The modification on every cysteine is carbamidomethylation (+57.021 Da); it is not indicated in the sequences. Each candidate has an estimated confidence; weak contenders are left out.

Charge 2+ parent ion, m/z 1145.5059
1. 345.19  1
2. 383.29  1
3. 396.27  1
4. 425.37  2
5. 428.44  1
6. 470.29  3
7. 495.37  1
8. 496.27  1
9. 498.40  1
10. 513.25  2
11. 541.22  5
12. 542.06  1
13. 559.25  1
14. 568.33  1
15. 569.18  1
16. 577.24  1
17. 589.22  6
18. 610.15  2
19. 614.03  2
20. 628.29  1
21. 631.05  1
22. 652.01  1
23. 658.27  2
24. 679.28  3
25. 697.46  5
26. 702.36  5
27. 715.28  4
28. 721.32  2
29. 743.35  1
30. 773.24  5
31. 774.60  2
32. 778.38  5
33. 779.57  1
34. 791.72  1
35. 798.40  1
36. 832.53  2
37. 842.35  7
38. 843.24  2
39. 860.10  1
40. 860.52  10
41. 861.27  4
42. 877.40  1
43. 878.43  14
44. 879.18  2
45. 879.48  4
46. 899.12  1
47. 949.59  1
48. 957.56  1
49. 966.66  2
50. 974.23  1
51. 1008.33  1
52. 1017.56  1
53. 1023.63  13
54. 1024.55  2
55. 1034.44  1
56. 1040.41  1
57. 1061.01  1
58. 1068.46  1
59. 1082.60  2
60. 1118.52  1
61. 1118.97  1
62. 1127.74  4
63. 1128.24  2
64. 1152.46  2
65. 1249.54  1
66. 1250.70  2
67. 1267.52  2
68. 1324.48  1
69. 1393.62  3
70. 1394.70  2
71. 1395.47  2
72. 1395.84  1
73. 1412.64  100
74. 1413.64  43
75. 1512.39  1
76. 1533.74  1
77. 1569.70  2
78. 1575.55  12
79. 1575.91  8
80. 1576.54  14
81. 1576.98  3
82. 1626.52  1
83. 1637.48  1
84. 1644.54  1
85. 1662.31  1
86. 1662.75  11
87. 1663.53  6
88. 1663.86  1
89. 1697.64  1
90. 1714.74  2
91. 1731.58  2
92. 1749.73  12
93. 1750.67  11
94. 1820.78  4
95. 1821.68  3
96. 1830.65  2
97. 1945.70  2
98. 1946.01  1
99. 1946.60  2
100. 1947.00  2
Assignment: AGEVLASSYPYEGSTGTCDPTK
Est. probability: 99%
Mods: only the fixed ones
Matched intensity: 62%
Backbone bonds with an ion: 8 of 21
From protein: Uncharacterized protein (AB1Y20_023133, A0AB34JD76)
Location: 201-222
Species: Prymnesium parvum
Precursor neutral mass: 2288.997 Da
Order not shown by the fragments: A1-L5, P10-E12, G13-T15, T17-K22
Peak assignments: 1412.64 = y13; 1413.64 = y13 M+1; 878.43 = b9; 1023.63 = y10; 1749.73 = y16; 1575.55 = y14; 1750.67 = y16 M+1; 1662.75 = y15; 860.52 = b9-H2O; 778.38 = y7; 541.22 = b6; 697.46 = b8-H2O; 1820.78 = y17; 715.28 = b8; 1821.68 = y17 M+1; 470.29 = b5; 1393.62 = b14-H2O; 721.32 = y6; 1024.55 = y10 M+1; 1569.70 = b16; 779.57 = y7 M+1; 542.06 = b6 M+1

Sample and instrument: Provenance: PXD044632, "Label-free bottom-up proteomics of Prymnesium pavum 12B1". The origin of the sample is Prymnesium parvum. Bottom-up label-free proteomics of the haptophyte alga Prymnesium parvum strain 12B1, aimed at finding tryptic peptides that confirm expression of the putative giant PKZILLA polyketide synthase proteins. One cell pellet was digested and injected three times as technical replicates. Recorded for this sample: strain: 12B1; material: lyophilized cell pellet; extract: tryptic peptides (urea/SDS lysate). Peptides were produced with trypsin as the protease. The fragmentation method was CID, and the measurements were made on Orbitrap Fusion. Fragments were measured at unit resolution, so match them within 0.5 m/z.